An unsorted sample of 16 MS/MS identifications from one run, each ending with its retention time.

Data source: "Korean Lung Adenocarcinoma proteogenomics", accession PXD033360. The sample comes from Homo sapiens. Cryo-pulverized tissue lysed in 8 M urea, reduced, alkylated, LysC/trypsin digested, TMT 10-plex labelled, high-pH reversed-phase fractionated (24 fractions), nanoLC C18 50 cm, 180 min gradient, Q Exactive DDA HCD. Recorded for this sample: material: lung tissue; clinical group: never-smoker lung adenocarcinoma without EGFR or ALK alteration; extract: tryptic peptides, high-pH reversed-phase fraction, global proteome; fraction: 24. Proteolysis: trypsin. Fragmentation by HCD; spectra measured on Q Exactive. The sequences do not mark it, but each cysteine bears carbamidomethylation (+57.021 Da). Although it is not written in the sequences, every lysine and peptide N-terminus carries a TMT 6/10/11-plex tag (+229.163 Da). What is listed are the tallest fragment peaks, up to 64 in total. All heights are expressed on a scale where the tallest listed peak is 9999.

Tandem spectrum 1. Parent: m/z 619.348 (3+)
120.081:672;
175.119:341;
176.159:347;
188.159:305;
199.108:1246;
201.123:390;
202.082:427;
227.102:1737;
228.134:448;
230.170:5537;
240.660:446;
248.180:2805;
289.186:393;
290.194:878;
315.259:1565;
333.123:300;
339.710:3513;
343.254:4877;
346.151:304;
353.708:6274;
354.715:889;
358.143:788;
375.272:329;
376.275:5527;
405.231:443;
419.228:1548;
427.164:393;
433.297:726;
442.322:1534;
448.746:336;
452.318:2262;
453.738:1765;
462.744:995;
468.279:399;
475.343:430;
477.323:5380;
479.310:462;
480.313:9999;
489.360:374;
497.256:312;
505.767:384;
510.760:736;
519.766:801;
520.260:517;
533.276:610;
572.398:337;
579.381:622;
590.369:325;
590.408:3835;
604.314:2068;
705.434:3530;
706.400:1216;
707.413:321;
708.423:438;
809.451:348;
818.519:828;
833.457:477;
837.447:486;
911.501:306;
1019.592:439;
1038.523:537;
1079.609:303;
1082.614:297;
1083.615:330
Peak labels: y1 +K (376.28) | y2 +T (477.32) | y3 +L (590.41) | y4 +D (705.43) | y5 +L (818.52) | y7 +SN (1019.59) | b1 +L (343.25) | b2 +H (480.31) | b2 2+ (240.66) | b3 2+ +P (289.19) | b4 2+ +E (353.71) | b5 +M (837.45) | b5 2+ (419.23) | b6 2+ +S (462.74) | b7 +N (1038.52) | b7 2+ (519.77) | y3-H2O (572.40) | b6-H2O 2+ (453.74) | b7-H2O 2+ (510.76) | a1 (315.26) | a2 (452.32) | a5 (809.45) | int(PE-CO) (199.11) | int(SN) (202.08) | int(PE) (227.10) | int(NL) (228.13) | int(MSN) (333.12) | int(PEM) (358.14) | intact tag (230.17)
Sequence: LHPEMSNLDLTK, high
RT (min): 136.2

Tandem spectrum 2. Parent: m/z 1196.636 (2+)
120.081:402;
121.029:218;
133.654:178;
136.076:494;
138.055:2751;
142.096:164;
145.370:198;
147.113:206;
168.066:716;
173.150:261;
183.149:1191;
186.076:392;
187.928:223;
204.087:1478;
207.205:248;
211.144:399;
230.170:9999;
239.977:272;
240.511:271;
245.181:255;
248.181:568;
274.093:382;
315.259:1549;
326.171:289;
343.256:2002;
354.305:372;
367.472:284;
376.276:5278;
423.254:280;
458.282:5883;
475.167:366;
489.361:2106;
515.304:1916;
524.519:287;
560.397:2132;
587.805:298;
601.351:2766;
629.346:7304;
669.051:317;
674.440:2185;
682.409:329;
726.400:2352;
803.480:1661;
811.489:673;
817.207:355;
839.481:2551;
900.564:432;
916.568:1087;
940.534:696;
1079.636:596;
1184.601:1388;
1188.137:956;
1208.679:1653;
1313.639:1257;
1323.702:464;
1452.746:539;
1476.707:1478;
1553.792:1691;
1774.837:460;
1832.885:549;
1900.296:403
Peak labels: y1 +K (376.28) | y2 +L (489.36) | y3 +A (560.40) | y4 +N (674.44) | y5 +E (803.48) | y6 +L (916.57) | y7 +Y (1079.64) | y8 +E (1208.68) | y9 +D (1323.70) | y10 +E (1452.75) | y11 +T (1553.79) | b1 +L (343.26) | b2 +D (458.28) | b3 +G (515.30) | b4 +N (629.35) | b5 +P (726.40) | b6 +I (839.48) | b7 +T (940.53) | b9 +ED (1184.60) | b10 +E (1313.64) | b11 +Y (1476.71) | b14 +LEN (1832.89) | a1 (315.26) | a4 (601.35) | a6 (811.49) | int(PI-CO) (183.15) | int(PI) (211.14) | int(TEDE) (475.17) | imm(Y) (136.08) | intact tag (230.17)
Sequence: LDGNPITEDEYLENALK, high
RT (min): 168.4

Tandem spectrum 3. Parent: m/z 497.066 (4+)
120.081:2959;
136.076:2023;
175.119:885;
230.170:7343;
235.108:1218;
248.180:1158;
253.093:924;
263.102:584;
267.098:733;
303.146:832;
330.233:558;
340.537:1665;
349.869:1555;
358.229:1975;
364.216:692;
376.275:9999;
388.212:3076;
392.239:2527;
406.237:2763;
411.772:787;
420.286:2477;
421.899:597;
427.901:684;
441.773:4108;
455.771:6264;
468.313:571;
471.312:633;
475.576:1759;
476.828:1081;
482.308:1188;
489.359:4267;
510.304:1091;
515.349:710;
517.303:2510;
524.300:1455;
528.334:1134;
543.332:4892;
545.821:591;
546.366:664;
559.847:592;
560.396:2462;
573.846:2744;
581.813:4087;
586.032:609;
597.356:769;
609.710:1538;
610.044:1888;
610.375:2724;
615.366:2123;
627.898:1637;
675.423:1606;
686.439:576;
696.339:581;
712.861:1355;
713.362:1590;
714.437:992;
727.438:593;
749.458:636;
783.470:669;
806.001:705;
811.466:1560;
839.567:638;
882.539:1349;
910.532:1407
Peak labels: y1 +K (376.28) | y5 (839.57) | y5 2+ (420.29) | y6 2+ +L (476.83) | b1 +Q (358.23) | b2 +I (471.31) | b3 +G (528.33) | b4 +S (615.37) | b5 +V (714.44) | b7 2+ +YR (517.30) | b8 2+ +L (573.85) | b11 2+ +PPL (727.44) | y2-NH3 (515.35) | y5-NH3 2+ (411.77) | y6-NH3 2+ (468.31) | y7-NH3 2+ (546.37) | y8-NH3 2+ (627.90) | y11-NH3 2+ (749.46) | y12-NH3 2+ (806.00) | b4-H2O (597.36) | a1 (330.23) | a5 (686.44) | imm(Y) (136.08) | intact tag (230.17)
Sequence: QIGSVYRLPPLRK, high
RT (min): 129.5

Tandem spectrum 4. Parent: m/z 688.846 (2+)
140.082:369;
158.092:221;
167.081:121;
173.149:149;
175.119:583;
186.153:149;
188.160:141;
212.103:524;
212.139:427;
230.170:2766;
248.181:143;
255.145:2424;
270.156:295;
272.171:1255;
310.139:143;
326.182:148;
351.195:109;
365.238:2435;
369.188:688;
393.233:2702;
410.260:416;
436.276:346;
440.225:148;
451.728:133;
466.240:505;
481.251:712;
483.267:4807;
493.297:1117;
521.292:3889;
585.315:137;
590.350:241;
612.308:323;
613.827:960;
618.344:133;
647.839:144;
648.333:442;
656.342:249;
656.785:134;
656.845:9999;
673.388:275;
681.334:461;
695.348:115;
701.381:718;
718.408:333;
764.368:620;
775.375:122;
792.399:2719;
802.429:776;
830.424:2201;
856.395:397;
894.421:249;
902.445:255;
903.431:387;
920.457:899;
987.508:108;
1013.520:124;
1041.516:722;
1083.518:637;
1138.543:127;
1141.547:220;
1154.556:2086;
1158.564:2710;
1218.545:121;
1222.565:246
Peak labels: y1 +R (175.12) | y2 +P (272.17) | y4 +PN (483.27) | y5 +E (612.31) | y7 +PM(+15.99) (856.40) | b1 +Y (393.23) | b2 +Q (521.29) | b3 +P (618.34) | b5 +M(+15.99)E (894.42) | y1-NH3 (158.09) | y2-NH3 (255.15) | y3-NH3 (369.19) | y4-NH3 (466.24) | y6-CH4SO (695.35) | y7-CH4SO (792.40) | y8-CH4SO (920.46) | b4-CH4SO (701.38) | b5-CH4SO (830.42) | b7-CH4SO (1041.52) | a1 (365.24) | a2 (493.30) | a3 (590.35) | precursor-CH4SO 2+ (656.85) | intact tag (230.17)
Sequence: YQPM(+15.99)EPNPR, high
RT (min): 91.2

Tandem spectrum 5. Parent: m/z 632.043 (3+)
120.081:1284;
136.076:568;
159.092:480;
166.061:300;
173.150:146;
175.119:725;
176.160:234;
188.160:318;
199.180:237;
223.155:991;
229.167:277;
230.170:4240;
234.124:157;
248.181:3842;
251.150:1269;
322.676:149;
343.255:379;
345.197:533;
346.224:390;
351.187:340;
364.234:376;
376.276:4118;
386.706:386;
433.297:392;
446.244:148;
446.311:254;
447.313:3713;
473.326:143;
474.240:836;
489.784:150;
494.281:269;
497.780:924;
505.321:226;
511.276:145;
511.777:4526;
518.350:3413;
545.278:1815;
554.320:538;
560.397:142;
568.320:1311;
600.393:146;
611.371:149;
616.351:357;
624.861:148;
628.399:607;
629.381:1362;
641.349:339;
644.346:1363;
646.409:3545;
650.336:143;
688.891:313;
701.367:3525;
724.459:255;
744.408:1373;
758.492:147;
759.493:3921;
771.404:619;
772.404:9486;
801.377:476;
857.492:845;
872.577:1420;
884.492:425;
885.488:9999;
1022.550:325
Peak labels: y1 +K (376.28) | y2 +A (447.31) | y3 +A (518.35) | y4 +Q (646.41) | y5 +I (759.49) | y6 +L (872.58) | y7 2+ +H (505.32) | b1 +D (345.20) | b2 +E (474.24) | b3 +A (545.28) | b4 +V (644.35) | b5 +G (701.37) | b6 +A (772.40) | b7 +L (885.49) | b8 +H (1022.55) | b8 2+ (511.78) | b9 2+ +L (568.32) | b10 2+ +I (624.86) | b11 2+ +Q (688.89) | y4-H2O (628.40) | y4-NH3 (629.38) | a2 (446.24) | a4 (616.35) | a6 (744.41) | a7 (857.49) | int(LH-CO) (223.16) | int(LH) (251.15) | int(LHL) (364.23) | intact tag (230.17)
Sequence: DEAVGALHLIQAAK, high
RT (min): 149.8

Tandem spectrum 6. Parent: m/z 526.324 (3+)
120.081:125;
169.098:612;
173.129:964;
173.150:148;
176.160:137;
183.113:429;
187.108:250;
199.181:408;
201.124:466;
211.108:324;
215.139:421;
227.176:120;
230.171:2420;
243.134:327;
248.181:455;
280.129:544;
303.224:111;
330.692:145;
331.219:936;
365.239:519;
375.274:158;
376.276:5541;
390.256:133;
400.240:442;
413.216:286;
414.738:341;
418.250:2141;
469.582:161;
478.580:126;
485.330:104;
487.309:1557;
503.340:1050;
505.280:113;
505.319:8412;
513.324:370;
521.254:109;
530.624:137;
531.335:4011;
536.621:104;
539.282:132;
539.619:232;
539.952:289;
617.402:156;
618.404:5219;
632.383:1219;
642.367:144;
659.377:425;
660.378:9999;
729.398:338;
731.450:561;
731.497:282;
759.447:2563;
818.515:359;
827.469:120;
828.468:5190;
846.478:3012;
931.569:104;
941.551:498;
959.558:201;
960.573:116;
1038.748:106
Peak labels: y1 +K (376.28) | y2 +E (505.32) | y3 +L (618.40) | y5 +SL (818.52) | b1 +T (331.22) | b2 +S (418.25) | b3 +L (531.34) | b4 +E (660.38) | b5 +V (759.45) | b6 +S (846.48) | b7 +L (959.56) | y2-H2O (487.31) | b2-H2O (400.24) | b3-H2O (513.32) | b4-H2O (642.37) | b6-H2O (828.47) | b7-H2O (941.55) | a1 (303.22) | a2 (390.26) | a3 (503.34) | a4 (632.38) | a5 (731.45) | a7 (931.57) | int(VS-H2O) (169.10) | int(SL-CO) (173.13) | int(SL-H2O) (183.11) | int(VS) (187.11) | int(LL-CO) (199.18) | int(SL) (201.12) | int(LE-CO) (215.14) | int(LL) (227.18) | int(LE) (243.13) | intact tag (230.17)
Sequence: TSLEVSLLEK, high
RT (min): 157.7

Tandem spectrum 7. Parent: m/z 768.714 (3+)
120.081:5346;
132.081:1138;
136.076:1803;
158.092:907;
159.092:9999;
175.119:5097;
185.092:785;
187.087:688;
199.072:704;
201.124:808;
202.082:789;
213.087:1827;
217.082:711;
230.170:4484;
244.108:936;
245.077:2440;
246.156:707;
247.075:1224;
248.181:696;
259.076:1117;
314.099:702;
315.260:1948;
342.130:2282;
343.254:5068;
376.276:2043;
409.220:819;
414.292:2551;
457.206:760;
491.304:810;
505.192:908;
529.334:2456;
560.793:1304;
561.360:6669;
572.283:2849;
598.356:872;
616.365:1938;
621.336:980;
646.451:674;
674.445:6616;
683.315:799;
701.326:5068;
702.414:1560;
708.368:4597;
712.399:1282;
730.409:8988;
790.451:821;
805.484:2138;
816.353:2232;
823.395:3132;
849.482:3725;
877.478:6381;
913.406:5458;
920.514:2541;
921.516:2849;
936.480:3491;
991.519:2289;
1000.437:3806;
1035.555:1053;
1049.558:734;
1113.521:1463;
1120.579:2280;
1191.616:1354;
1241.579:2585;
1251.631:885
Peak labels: y1 +R (175.12) | y2 +A (246.16) | y3 +Y (409.22) | y4 +Y (572.28) | y5 +E (701.33) | y6 +D (816.35) | y7 +P (913.41) | y7 2+ (457.21) | y8 +S (1000.44) | y9 +L (1113.52) | y11 +GA (1241.58) | b1 +L (343.25) | b2 +W (529.33) | b3 +S (616.37) | b4 +N (730.41) | b5 +F (877.48) | b7 +WG (1120.58) | b8 +A (1191.62) | y1-NH3 (158.09) | y5-H2O (683.32) | b3-H2O (598.36) | b4-H2O (712.40) | a1 (315.26) | a4 (702.41) | a5 (849.48) | int(SP) (185.09) | int(LS) (201.12) | int(SN) (202.08) | int(PD) (213.09) | int(DE-CO) (217.08) | int(WG) (244.11) | int(DE) (245.08) | int(PDE) (342.13) | int(PDEY) (505.19) | imm(F) (120.08) | imm(Y) (136.08) | imm(W) (159.09) | intact tag (230.17)
Sequence: LWSNFWGALSPDEYYAR, high
RT (min): 180.3

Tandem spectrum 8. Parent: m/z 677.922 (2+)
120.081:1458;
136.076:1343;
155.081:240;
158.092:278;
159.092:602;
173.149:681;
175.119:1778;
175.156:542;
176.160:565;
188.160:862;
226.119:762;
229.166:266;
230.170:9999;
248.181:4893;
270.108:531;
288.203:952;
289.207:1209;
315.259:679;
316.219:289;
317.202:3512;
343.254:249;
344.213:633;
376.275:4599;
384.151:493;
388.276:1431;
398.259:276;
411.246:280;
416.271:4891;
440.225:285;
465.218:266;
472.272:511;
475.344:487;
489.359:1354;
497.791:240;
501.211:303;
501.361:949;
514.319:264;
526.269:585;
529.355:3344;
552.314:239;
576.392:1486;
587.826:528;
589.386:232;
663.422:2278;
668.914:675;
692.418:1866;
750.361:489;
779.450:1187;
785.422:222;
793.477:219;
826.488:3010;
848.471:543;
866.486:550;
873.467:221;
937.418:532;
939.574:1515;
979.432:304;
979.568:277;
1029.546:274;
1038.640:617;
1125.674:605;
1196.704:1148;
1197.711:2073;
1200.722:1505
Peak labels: y1 +K (376.28) | y2 +L (489.36) | y3 +S (576.39) | y4 +S (663.42) | y5 +Y (826.49) | y6 +I (939.57) | y7 +V (1038.64) | b1 +S (317.20) | b2 +V (416.27) | b3 +I (529.36) | b4 +Y (692.42) | b5 +S (779.45) | b6 +S (866.49) | b7 +L (979.57) | b2-H2O (398.26) | b6-H2O (848.47) | a1 (289.21) | a2 (388.28) | a3 (501.36) | precursor-H2O 2+ (668.91) | imm(Y) (136.08) | intact tag (230.17)
Sequence: SVIYSSLK, high
RT (min): 136.2

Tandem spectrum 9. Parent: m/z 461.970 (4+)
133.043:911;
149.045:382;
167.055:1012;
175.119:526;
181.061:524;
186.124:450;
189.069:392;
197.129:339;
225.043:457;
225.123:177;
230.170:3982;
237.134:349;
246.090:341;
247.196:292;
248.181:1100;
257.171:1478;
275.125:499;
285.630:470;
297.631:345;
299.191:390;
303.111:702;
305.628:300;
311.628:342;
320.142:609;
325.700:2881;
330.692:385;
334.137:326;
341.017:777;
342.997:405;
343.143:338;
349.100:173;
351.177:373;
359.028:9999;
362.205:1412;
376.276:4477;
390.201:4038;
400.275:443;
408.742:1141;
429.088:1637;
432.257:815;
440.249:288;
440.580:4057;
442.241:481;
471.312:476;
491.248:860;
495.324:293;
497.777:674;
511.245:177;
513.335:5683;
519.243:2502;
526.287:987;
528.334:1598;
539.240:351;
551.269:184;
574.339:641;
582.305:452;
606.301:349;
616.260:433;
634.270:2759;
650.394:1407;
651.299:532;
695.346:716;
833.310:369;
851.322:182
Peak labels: y1 +K (376.28) | y2 +H (513.34) | y2 2+ (257.17) | y3 +H (650.39) | y3 2+ (325.70) | y5 2+ +NV (432.26) | y6 2+ +M (497.78) | y7 2+ +G (526.29) | y8 2+ +C (606.30) | b1 +C (390.20) | b2 +E (519.24) | b3 +D (634.27) | b5 +CG (851.32) | y2-H2O (495.32) | b3-H2O (616.26) | b5-H2O (833.31) | a1 (362.21) | a2 (491.25) | int(GM) (189.07) | int(VH) (237.13) | int(MN) (246.09) | int(HH) (275.13) | int(GMN) (303.11) | int(CGM) (349.10) | int(NVH) (351.18) | imm(C(cam)) (133.04) | intact tag (230.17)
Sequence: CEDCGMNVHHK, high
RT (min): 76.6

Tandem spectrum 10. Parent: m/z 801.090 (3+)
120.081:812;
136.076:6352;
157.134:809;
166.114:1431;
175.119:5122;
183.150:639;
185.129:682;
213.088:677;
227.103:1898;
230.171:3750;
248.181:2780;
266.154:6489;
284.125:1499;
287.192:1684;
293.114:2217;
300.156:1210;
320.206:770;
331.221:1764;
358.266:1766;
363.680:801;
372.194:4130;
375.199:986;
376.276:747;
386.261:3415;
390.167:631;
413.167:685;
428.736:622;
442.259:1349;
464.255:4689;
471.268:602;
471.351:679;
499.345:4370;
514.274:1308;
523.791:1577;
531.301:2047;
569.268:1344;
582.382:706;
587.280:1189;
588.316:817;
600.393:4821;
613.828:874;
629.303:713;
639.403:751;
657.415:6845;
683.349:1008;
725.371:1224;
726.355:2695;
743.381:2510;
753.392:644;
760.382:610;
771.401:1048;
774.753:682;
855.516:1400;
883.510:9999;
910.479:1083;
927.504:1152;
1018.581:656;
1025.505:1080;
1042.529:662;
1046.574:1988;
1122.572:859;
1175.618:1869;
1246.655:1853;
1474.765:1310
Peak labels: y1 +R (175.12) | y2 +R (331.22) | y2 2+ (166.11) | y4 +AE (531.30) | y4 2+ (266.15) | y6 +PD (743.38) | y6 2+ (372.19) | y7 2+ +L (428.74) | y8 +A (927.50) | y8 2+ (464.26) | y9 +D (1042.53) | y11 2+ +AL (613.83) | b1 +G (287.19) | b2 +V (386.26) | b3 +L (499.35) | b4 +T (600.39) | b5 +G (657.42) | b7 +PE (883.51) | b8 +Y (1046.57) | b9 +E (1175.62) | b10 +A (1246.66) | b12 +LD (1474.77) | y4-NH3 (514.27) | y5-NH3 (629.30) | y6-H2O (725.37) | y6-NH3 (726.36) | y6-NH3 2+ (363.68) | y8-NH3 (910.48) | y9-NH3 (1025.51) | b4-H2O (582.38) | b5-H2O (639.40) | a2 (358.27) | a3 (471.35) | a7 (855.52) | a8 (1018.58) | int(AL-CO) (157.13) | int(AL) (185.13) | int(PD) (213.09) | int(PE) (227.10) | int(GPE) (284.13) | int(EY) (293.11) | int(ALD) (300.16) | int(PEY) (390.17) | int(PDAE) (413.17) | int(PDAER) (569.27) | imm(Y) (136.08) | intact tag (230.17)
Sequence: GVLTGPEYEALDALPDAERR, high
RT (min): 155.0

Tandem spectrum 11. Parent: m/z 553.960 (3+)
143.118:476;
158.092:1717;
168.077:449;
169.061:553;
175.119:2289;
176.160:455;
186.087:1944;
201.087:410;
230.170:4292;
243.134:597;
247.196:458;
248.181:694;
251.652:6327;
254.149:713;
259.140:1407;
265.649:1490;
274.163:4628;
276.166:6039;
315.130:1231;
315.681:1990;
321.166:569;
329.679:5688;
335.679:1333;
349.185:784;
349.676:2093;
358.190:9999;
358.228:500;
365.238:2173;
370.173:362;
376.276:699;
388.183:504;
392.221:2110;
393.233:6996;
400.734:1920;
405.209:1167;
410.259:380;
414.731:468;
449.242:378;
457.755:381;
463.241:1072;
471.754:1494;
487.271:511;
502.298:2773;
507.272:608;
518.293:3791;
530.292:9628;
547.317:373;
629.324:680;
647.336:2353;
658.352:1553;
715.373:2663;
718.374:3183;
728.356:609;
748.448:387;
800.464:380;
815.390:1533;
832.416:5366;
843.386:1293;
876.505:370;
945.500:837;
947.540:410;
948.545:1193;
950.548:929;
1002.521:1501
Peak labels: y1 +R (175.12) | y2 +T (276.17) | y3 +E (405.21) | y4 +I (518.29) | y5 +E (647.34) | y6 +A (718.37) | y7 +N (832.42) | y8 +I (945.50) | y9 +G (1002.52) | b1 +Y (393.23) | b2 +H (530.29) | b2 2+ (265.65) | b3 +Q (658.35) | b3 2+ (329.68) | b4 +G (715.37) | b4 2+ (358.19) | b5 2+ +I (414.73) | b6 2+ +N (471.75) | b7 2+ +A (507.27) | y1-NH3 (158.09) | y2-NH3 (259.14) | y3-NH3 (388.18) | y5-H2O (629.32) | y7-NH3 (815.39) | b3-NH3 2+ (321.17) | b4-H2O 2+ (349.19) | b4-NH3 2+ (349.68) | b6-NH3 2+ (463.24) | a1 (365.24) | a2 (502.30) | int(QG) (186.09) | int(AE) (201.09) | int(EI) (243.13) | int(NAE) (315.13) | intact tag (230.17)
Sequence: YHQGINAEIETR, high
RT (min): 97.3

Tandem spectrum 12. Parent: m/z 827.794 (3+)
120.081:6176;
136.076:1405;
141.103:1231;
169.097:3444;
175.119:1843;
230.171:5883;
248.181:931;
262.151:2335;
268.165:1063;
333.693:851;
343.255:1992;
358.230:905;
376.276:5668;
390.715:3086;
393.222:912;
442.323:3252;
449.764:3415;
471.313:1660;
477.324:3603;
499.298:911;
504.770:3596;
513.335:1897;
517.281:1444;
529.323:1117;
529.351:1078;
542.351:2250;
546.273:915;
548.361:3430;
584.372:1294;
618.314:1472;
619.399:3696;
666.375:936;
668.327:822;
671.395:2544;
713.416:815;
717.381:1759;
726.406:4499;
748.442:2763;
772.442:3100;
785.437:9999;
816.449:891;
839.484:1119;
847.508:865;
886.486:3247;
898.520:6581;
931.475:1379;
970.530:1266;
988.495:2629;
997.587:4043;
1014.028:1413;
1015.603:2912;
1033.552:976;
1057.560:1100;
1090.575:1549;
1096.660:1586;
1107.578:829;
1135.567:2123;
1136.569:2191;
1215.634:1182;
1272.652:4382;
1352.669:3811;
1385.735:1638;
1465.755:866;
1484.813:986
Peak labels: y1 +R (175.12) | y6 (726.41) | y7 +L (839.48) | y8 +M (970.53) | y9 +S (1057.56) | y11 +GT (1215.63) | y12 +G (1272.65) | y13 +I (1385.74) | y14 +V (1484.81) | b1 +Q (358.23) | b2 +L (471.31) | b3 +A (542.35) | b4 +E (671.40) | b5 +N (785.44) | b6 +L (898.52) | b7 +V (997.59) | b8 +V (1096.66) | int(LPG) (268.17) | imm(F) (120.08) | intact tag (230.17)
Sequence: QLAENLVVIGGTSMLPGFLHR, fairly high
RT (min): 172.9

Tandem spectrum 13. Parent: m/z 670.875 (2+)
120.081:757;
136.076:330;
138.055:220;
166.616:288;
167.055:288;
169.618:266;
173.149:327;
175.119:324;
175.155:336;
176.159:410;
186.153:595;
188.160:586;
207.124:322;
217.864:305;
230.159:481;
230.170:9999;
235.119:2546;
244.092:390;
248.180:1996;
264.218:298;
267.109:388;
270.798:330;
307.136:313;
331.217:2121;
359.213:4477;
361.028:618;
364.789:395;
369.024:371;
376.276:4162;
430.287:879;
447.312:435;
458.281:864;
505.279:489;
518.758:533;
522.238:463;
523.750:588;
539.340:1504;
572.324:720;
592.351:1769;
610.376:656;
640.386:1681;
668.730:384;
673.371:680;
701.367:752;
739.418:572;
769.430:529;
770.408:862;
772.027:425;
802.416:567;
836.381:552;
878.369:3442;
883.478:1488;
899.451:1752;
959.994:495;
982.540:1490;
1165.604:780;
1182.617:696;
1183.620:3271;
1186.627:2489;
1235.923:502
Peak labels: y1 +K (376.28) | y2 +Y (539.34) | y3 +T (640.39) | y4 +E (769.43) | y5 +N (883.48) | y6 +V (982.54) | b1 +E (359.21) | b2 +V (458.28) | b3 +N (572.32) | b4 +E (701.37) | b5 +T (802.42) | a1 (331.22) | a2 (430.29) | a4 (673.37) | imm(Y) (136.08) | intact tag (230.17)
Sequence: EVNETYK, high
RT (min): 100.9

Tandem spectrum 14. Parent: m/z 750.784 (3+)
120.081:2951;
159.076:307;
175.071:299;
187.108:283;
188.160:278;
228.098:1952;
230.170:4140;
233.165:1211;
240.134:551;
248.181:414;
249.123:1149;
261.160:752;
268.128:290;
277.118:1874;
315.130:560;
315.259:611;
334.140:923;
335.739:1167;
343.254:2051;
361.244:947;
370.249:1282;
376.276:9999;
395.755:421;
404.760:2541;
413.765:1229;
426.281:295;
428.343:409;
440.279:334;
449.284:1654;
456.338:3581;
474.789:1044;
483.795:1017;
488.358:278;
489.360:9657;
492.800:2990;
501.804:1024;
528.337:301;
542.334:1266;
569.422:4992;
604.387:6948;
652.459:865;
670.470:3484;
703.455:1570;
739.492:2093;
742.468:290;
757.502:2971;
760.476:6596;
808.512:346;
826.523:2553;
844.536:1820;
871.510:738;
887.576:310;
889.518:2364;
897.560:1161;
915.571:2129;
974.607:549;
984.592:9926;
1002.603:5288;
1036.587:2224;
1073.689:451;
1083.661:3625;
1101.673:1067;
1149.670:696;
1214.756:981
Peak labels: y1 +K (376.28) | y2 +I (489.36) | y3 +D (604.39) | y4 +V (703.46) | y5 +G (760.48) | y6 +E (889.52) | y7 +F (1036.59) | y8 +I (1149.67) | b1 +L (343.25) | b2 +I (456.34) | b3 +L (569.42) | b4 +T (670.47) | b5 +S (757.50) | b6 +S (844.54) | b7 +A (915.57) | b8 +S (1002.60) | b9 +V (1101.67) | b10 +I (1214.76) | y5-H2O (742.47) | y6-H2O (871.51) | b4-H2O (652.46) | b5-H2O (739.49) | b6-H2O (826.52) | b7-H2O (897.56) | b8-H2O (984.59) | b9-H2O (1083.66) | a1 (315.26) | a2 (428.34) | a7 (887.58) | a8 (974.61) | int(SA) (159.08) | int(SS) (175.07) | int(SV) (187.11) | int(IF-CO) (233.17) | int(FE-CO) (249.12) | int(IF) (261.16) | int(FE) (277.12) | int(FEG) (334.14) | imm(F) (120.08) | intact tag (230.17)
Sequence: LILTSSASVIFEGVDIK, high
RT (min): 178.1

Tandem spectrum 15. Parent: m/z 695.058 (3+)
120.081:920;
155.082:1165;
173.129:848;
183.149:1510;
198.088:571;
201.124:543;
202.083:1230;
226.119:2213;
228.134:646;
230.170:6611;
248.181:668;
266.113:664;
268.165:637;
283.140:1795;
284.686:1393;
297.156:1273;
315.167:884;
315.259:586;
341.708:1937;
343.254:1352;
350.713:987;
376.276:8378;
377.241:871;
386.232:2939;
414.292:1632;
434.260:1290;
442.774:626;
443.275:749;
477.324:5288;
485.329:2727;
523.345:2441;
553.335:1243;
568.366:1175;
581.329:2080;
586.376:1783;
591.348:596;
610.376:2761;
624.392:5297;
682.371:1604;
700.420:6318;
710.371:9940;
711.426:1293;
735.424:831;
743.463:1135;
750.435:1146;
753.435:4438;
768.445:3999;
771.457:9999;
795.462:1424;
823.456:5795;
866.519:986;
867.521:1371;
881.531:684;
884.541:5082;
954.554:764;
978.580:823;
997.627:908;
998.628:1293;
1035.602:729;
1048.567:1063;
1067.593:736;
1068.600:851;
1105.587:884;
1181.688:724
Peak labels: y1 +K (376.28) | y2 +F (523.35) | y3 +S (610.38) | y4 +T (711.43) | y5 +G (768.45) | y6 +L (881.53) | y7 +P (978.58) | y8 +G (1035.60) | b1 +F (377.24) | b2 +G (434.26) | b3 +F (581.33) | b4 +E (710.37) | b5 +L (823.46) | b7 +PQ (1048.57) | b8 +G (1105.59) | y5-H2O (750.44) | a3 (553.34) | a5 (795.46) | int(GPL) (268.17) | int(PQG) (283.14) | imm(F) (120.08) | intact tag (230.17)
Sequence: FGFELPQGPLGTSFK, high
RT (min): 173.8

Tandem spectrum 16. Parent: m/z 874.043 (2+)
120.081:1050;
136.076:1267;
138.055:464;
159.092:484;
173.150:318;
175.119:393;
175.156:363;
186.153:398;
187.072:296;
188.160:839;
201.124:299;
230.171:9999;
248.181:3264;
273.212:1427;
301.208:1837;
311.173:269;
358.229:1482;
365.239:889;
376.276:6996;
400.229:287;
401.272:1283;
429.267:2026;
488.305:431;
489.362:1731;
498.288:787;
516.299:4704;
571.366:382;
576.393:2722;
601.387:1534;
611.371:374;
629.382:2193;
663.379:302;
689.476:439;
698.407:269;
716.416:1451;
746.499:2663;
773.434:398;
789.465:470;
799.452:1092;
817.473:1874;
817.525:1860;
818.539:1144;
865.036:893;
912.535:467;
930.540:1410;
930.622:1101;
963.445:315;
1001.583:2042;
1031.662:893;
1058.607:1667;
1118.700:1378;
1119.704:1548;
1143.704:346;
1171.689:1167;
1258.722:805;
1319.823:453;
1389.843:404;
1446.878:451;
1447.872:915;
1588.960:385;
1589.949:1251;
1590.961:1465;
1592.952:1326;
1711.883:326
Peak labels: y1 +K (376.28) | y2 +L (489.36) | y3 +S (576.39) | y4 +L (689.48) | y5 +G (746.50) | y7 +LA (930.62) | y8 +T (1031.66) | y9 +S (1118.70) | y12 +ASI (1389.84) | y13 +G (1446.88) | b1 +A (301.21) | b2 +G (358.23) | b3 +A (429.27) | b4 +S (516.30) | b5 +I (629.38) | b6 +S (716.42) | b8 +TL (930.54) | b9 +A (1001.58) | b10 +G (1058.61) | b11 +L (1171.69) | b12 +S (1258.72) | b4-H2O (498.29) | b5-H2O (611.37) | b6-H2O (698.41) | b7-H2O (799.45) | b8-H2O (912.54) | a1 (273.21) | a3 (401.27) | a4 (488.31) | a5 (601.39) | precursor-H2O 2+ (865.04) | int(SI) (201.12) | intact tag (230.17) | y9 iso1 (1119.70)
Sequence: AGASISTLAGLSLK, high
RT (min): 162.0